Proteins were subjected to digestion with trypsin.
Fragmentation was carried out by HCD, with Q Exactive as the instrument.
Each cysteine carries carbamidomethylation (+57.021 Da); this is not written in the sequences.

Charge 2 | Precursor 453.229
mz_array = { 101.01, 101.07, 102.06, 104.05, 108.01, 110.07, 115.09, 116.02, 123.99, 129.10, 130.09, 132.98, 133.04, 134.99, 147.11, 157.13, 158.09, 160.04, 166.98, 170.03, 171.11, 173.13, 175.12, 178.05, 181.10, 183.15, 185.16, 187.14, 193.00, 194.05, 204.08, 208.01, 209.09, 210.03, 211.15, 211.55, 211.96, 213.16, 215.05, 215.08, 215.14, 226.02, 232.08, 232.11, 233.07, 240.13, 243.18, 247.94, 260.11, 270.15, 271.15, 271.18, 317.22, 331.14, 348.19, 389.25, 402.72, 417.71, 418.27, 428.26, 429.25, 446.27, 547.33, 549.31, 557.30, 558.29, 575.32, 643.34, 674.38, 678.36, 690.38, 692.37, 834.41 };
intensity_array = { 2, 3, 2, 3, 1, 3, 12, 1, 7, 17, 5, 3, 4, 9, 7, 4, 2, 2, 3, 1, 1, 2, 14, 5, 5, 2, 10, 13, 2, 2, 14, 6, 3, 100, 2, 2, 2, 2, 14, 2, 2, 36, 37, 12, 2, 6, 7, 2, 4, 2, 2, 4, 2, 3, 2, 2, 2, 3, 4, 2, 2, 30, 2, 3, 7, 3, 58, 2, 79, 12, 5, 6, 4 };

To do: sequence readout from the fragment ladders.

Given a precursor m/z of 453.229 and a charge of 2+, the neutral mass equals 904.443 Da.

We read the y series from the C-terminus, starting from water plus a proton (19.018):
y1 175.12: +156.10 = R
y3 389.25: +214.13 = a gap that may be L/I + T (this step gives no order)
y4 446.27: +57.02 = G
y5 575.32: +129.05 = E
y6 674.38: +99.06 = V
y7 834.41: +160.03 = C(+57.02)
Between the last y ion and the whole peptide (MH+): 71.04 = A

b series | from N-terminus | start H+ (1.007):
b2 232.08: +231.07 = a gap that may be A + C(+57.02) (this step gives no order)
b3 331.14: +99.06 = V

These steps get as far as ACVEG<214.13>R, leaving the gaps open.

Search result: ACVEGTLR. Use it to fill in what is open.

TL accounts for the 214.13 gap (calc. 214.132).
Peptide mass: 904.444 Da (calculated).

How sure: very high
Fragment annotation: [(674.38, "y6"), (575.32, "y5"), (232.08, "b2"), (446.27, "y4"), (175.12, "y1"), (204.08, "a2"), (187.14, "int. TL-28"), (232.11, "int. CV-28"), (557.30, "y5-18"), (834.41, "y7"), (271.18, "y2-17"), (260.11, "int. CV"), (133.04, "C(cam) immonium"), (417.71, "y7(2+)"), (558.29, "y5-17"), (331.14, "b3"), (158.09, "y1-17"), (429.25, "y4-17"), (215.14, "int. TL"), (428.26, "y4-18"), (389.25, "y3"), (102.06, "E immonium")]